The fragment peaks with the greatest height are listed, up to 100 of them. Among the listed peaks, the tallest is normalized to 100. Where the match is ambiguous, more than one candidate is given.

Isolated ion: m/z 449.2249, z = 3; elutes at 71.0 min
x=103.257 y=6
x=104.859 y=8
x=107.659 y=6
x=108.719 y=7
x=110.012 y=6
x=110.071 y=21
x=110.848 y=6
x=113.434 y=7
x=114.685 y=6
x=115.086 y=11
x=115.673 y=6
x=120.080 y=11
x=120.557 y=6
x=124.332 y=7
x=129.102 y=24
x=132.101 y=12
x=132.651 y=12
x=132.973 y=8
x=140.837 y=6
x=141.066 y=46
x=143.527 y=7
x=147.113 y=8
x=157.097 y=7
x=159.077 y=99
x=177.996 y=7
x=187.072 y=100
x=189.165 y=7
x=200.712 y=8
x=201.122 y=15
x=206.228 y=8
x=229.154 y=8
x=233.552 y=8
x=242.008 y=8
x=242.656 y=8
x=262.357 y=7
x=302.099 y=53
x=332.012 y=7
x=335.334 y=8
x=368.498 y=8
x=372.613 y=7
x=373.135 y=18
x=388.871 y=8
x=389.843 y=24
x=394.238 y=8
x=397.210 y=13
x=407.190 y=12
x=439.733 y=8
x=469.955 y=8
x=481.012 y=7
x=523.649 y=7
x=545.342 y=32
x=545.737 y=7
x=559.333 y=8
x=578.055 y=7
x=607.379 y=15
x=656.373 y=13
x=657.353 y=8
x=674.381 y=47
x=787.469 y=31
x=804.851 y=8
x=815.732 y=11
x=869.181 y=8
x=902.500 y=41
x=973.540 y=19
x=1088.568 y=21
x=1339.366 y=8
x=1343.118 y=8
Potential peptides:
  ADADADLEERLK - 99%
Mods: none
Monoisotopic mass: 1344.6521 Da
Error: +0.6 ppm
Explained intensity: 52%
Bond coverage: 8 of 11
From protein: Charged multivesicular body protein 2a (CHMP2A, O43633)
Species: Homo sapiens
Neutral mass: 1344.653 Da
Order not shown by the fragments: A1-D2, E9-L11
Assigned peaks: [(147.113, "y1"), (545.342, "y4"), (674.381, "y5"), (787.469, "y6"), (394.238, "y6^2+"), (902.500, "y7"), (973.540, "y8"), (1088.568, "y9"), (187.072, "b2"), (373.135, "b4"), (129.102, "y1-H2O"), (656.373, "y5-H2O"), (657.353, "y5-NH3"), (159.077, "a2"), (302.099, "internal DAD")]

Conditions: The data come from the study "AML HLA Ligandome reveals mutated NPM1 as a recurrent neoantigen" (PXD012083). Species of origin: Homo sapiens. Conditions of this sample: material: peripheral blood mononuclear cells; clinical group: acute myeloid leukemia; extract: HLA-bound peptides (immunoprecipitation). Note that the peptides were measured with no protease digestion. The spectra were recorded with HCD fragmentation.